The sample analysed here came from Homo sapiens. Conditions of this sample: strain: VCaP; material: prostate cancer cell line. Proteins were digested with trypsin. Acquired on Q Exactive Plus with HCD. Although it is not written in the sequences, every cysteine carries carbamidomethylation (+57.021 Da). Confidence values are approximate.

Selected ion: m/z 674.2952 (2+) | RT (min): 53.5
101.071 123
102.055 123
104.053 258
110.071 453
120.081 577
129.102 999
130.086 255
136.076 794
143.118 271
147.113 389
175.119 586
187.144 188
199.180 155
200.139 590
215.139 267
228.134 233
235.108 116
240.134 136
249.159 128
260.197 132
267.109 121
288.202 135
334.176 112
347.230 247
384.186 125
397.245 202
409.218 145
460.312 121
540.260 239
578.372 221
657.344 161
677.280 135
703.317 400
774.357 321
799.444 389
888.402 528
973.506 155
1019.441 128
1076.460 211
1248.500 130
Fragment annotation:
y1	175.119
y3	409.218
y4	540.260
y5	703.317
y6	774.357
y7	888.402
y8	1019.441
y9	1076.460
y11	1248.500
a2	129.102
int. AY	235.108
M immonium	104.053
Y immonium	136.076
Proposed sequence: VGDGMNAYMAYR (very high)
PTMs: none | Elemental formula: C57H86N16O18S2 | Calculated mass: 1346.5747 Da | Precursor mass error: +0.8 ppm | Share of listed intensity explained: 44% | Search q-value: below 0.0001 | Source protein: Sorting nexin-2 (SNX2, O60749) | Position in protein: 152-163 | Protein's organism: Homo sapiens | Neutral mass: 1346.576 Da